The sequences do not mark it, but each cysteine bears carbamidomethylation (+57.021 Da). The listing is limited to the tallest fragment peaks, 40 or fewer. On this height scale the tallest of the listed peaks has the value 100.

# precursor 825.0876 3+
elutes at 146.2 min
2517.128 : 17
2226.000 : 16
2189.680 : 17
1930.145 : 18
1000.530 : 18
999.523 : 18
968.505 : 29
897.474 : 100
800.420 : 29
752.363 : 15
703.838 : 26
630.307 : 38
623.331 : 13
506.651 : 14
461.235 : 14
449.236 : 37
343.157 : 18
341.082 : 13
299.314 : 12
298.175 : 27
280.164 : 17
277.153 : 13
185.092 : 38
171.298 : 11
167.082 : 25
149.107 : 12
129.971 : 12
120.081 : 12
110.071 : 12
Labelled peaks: [(800.42, "y8"), (897.47, "y9 +P"), (449.24, "y9++"), (968.51, "y10 +A"), (185.09, "b2 +PS"), (298.18, "b3 +L"), (461.24, "b4 +Y"), (752.36, "b7 +GAY"), (630.31, "b11++"), (703.84, "b12++ +F"), (167.08, "b2-H2O"), (280.16, "b3-H2O"), (277.15, "internal-LY"), (110.07, "H immonium"), (120.08, "F immonium")]
Best hit: PSLYGAYQHIEFVAPPAEGAEVK
Confidence in the match: probable
Mods: none
Chemical formula: C115H169N27O34
Monoisotopic mass: 2472.2325 Da
Matched intensity: 67%
Bonds covered: 9 of 22
Order not shown by the fragments: P1-S2, G5-Y7, Q8-E11, P16-K23

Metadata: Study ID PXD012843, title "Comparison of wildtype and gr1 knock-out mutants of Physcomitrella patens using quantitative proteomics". Species of origin: Physcomitrium patens. Recorded for this sample: material: protonema; treatment: high light; time: 1 h; mixed genotypes: wild type background (plastid roGFP2 sensor line) and gr1 knockout. Proteolytic enzyme: trypsin. The instrument was Q Exactive, and the fragmentation method was HCD.